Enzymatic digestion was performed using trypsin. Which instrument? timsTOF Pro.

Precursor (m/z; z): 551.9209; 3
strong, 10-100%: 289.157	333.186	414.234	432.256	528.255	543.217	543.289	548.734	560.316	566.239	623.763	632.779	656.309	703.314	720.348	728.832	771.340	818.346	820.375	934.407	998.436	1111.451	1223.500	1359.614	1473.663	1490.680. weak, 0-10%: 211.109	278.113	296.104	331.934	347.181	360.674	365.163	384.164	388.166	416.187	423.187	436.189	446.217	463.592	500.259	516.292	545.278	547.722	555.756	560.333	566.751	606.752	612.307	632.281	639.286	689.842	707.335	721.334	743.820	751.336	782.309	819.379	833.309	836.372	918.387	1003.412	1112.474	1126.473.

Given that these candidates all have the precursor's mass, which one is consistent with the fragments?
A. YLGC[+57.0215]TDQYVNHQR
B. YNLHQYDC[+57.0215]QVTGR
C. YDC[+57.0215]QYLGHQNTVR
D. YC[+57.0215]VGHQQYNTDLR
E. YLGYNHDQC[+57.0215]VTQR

Select B (YNLHQYDC[+57.0215]QVTGR).

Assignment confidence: 99%
Assignments: 432.256: y4, 560.316: y5, 333.186: y3, 934.407: b7, 656.309: b5, 1473.663: y12-NH3, 543.289: y5-NH3, 720.348: y6, 703.314: y6-NH3, 1490.680: y12, 1359.614: y11-NH3, 528.255: b4, 623.763: y10-NH3++, 818.346: y7-NH3, 998.436: y8, 639.286: b5-NH3, 632.281: y10++, 819.379: b6, 500.259: a4, 388.166: C[+57.0215]QV internal, 360.674: y6++, 547.722: b8++, 278.113: b2